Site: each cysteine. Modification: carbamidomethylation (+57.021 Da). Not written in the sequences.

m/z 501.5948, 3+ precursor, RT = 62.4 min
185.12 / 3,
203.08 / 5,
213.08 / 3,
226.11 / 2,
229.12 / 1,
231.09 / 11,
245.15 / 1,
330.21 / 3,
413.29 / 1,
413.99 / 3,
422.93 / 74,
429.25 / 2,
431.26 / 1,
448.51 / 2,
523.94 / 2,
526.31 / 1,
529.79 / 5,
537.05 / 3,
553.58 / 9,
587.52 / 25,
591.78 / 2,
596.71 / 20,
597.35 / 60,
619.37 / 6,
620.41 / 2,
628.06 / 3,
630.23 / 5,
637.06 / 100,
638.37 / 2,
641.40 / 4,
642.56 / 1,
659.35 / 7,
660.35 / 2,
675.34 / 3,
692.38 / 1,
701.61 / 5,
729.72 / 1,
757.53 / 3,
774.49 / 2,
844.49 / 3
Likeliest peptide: TEVTIDPKSDRLE
Reliability: high
Modifications: none
Chemical formula: C63H107N17O25
Monoisotopic mass: 1501.7624 Da
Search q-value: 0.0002
From protein: Aconitase-ribosomal protein bL21m fusion protein (aco2, Q9P7D4)
Position in protein: 566-578
Observed mass: 1501.763 Da
Order not shown by the fragments: I5-D6, P7-K8, S9-E13
What each peak is: y_5 = 619.37, y_7 = 844.49, y_7^2 = 422.93, y_9^2 = 537.05, y_10^2 = 587.52, y_11^2 = 637.06, y_12^2 = 701.61, b_2 = 231.09, b_3 = 330.21, b_4 = 431.26, b_6 = 659.35, b_2-H2O = 213.08, b_6-H2O = 641.40, a_2 = 203.08, y_5+i = 620.41, b_6-H2O+i = 642.56, b_6+i = 660.35

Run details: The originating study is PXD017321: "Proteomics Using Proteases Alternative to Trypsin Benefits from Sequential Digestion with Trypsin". The biological source of the sample is Schizosaccharomyces pombe OY26. Experimental condition: strain: oy26; material: whole cell lysate; extract: in-gel digest with GluC. Peptides were produced with Glu-C as the protease. MS instrument: LTQ Orbitrap Elite | fragmentation: CID. Expect fragment mass errors of up to 0.5 m/z.